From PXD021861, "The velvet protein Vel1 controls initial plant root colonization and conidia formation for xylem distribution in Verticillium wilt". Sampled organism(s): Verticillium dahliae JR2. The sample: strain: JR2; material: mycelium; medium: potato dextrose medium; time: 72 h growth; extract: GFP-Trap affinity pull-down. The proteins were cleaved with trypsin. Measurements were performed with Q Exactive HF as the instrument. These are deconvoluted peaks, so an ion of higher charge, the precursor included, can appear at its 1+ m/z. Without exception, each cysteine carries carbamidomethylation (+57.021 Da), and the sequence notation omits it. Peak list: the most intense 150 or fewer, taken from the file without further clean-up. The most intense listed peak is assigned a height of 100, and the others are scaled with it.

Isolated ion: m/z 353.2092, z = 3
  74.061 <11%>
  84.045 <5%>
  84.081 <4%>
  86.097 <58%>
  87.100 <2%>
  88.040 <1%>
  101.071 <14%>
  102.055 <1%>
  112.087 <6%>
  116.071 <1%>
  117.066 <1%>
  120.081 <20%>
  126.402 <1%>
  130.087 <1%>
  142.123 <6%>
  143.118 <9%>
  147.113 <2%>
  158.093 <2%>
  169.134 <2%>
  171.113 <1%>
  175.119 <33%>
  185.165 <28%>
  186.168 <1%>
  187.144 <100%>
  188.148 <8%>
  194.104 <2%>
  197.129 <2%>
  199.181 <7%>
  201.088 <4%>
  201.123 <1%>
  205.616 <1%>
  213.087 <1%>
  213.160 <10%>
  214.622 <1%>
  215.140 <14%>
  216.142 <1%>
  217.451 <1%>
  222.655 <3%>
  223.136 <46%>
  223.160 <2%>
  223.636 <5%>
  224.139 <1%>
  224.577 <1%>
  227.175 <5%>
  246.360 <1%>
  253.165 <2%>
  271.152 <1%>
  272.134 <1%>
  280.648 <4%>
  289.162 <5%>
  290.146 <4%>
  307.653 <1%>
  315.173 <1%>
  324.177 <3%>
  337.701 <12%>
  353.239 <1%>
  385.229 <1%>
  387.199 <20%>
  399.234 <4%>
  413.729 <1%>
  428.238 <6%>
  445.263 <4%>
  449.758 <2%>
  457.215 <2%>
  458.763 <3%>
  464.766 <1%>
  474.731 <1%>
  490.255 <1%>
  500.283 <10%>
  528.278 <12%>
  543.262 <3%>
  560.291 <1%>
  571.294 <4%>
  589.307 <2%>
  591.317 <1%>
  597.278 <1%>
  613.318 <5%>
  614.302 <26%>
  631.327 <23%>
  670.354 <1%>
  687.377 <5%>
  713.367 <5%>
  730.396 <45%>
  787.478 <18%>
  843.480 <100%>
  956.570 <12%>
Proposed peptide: TLLVADNRR
Estimated confidence: very strong
Modified residues: none
Formula: C44H80N16O14
Theoretical neutral mass: 1056.6040 Da
Mass error: +1.7 ppm
Intensity explained: 76%
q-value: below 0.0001
Source protein: 40S ribosomal protein S16 (BJF96_g1881, A0A2J8CCU4)
Protein's organism: Verticillium dahliae
Residues the ladder does not order: N7-R8
Labelled peaks: 175.119 [y1+], 445.263 [y3+], 223.136 [y3++], 560.291 [y4+], 280.648 [y4++], 631.327 [y5+], 730.396 [y6+], 843.480 [y7+], 956.570 [y8+], 215.140 [b2+], 158.093 [y1-NH3+], 428.238 [y3-NH3+], 214.622 [y3-NH3++], 543.262 [y4-NH3+], 272.134 [y4-NH3++], 613.318 [y5-H2O+], 614.302 [y5-NH3+], 307.653 [y5-NH3++], 713.367 [y6-NH3+], 413.729 [y7-NH3++], 197.129 [b2-H2O+], 74.061 [a1+], 187.144 [a2+], 143.118 [internal VA-CO], 171.113 [internal VA], 185.165 [internal LV-CO], 199.181 [internal LL-CO], 213.160 [internal LV], 227.175 [internal LL], 271.152 [internal NR], 457.215 [internal ADNR], 86.097 [imm(L/I)], 88.040 [imm(D)], 112.087 [imm(R-NH3)], 87.100 [imm(L/I) iso1], 186.168 [internal LV-CO iso1], 188.148 [a2+ iso1], 216.142 [b2+ iso1], 223.636 [y3++ iso1], 224.139 [y3++ iso2]